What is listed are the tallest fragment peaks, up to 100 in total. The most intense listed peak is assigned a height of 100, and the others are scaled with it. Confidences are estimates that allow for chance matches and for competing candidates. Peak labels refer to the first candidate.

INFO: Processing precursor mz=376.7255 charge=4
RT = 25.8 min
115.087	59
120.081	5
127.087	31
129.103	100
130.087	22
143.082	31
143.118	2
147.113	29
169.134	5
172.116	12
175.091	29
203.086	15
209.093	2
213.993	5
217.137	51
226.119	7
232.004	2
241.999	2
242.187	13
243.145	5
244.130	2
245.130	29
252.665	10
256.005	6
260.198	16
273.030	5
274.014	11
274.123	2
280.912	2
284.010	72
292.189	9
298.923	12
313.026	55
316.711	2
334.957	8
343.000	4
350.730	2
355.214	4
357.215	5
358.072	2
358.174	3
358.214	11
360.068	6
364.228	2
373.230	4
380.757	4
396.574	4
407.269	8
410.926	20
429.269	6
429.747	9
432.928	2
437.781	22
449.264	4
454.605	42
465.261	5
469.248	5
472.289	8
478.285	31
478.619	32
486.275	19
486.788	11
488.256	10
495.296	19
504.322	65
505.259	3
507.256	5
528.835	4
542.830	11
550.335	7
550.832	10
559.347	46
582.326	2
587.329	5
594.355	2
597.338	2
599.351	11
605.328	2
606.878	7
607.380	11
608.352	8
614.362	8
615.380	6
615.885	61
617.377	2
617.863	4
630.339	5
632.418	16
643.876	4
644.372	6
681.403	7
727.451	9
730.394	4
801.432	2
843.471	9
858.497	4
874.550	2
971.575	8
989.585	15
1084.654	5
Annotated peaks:
* 147.113 = y_1+ +K
* 260.198 = y_2+ +I
* 407.269 = y_3+ +F
* 504.322 = y_4+ +P
* 252.665 = y_4++
* 632.418 = y_5+ +K
* 316.711 = y_5++
* 380.757 = y_6++ +K
* 874.550 = y_7+ +N
* 437.781 = y_7++
* 292.189 = y_7+++
* 989.585 = y_8+ +D
* 495.296 = y_8++
* 559.347 = y_9++ +K
* 373.230 = y_9+++
* 615.885 = y_10++ +L
* 410.926 = y_10+++
* 681.403 = y_11++ +M
* 454.605 = y_11+++
* 478.285 = y_12+++ +A
* 143.082 = b_2+ +AA
* 274.123 = b_3+ +M
* 630.339 = b_6+ +LKD
* 129.103 = y_1-H2O+
* 130.087 = y_1-NH3+
* 242.187 = y_2-H2O+
* 429.269 = y_7-NH3++
* 971.575 = y_8-H2O+
* 486.788 = y_8-NH3++
* 550.335 = y_9-H2O++
* 550.832 = y_9-NH3++
* 606.878 = y_10-H2O++
* 607.380 = y_10-NH3++
* 115.087 = a_2+
* 175.091 = int AM-CO
* 203.086 = int AM
* 243.145 = int NK
* 244.130 = int KD
* 245.130 = int PF
* 357.215 = int LKD
* 358.174 = int KDN
* 358.214 = int PFI
* 488.256 = int MLKD
* 120.081 = imm. F
* 478.619 = y_12+++ isotope
Matches:
1. AAMLKDNKKPFIK - near certain, 99%
Modifications: none
Calculated mass: 1502.8643 Da
Precursor mass error: +5.7 ppm

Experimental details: Sample origin: Homo sapiens. Digestion protease: trypsin. Ion dissociation was performed by HCD.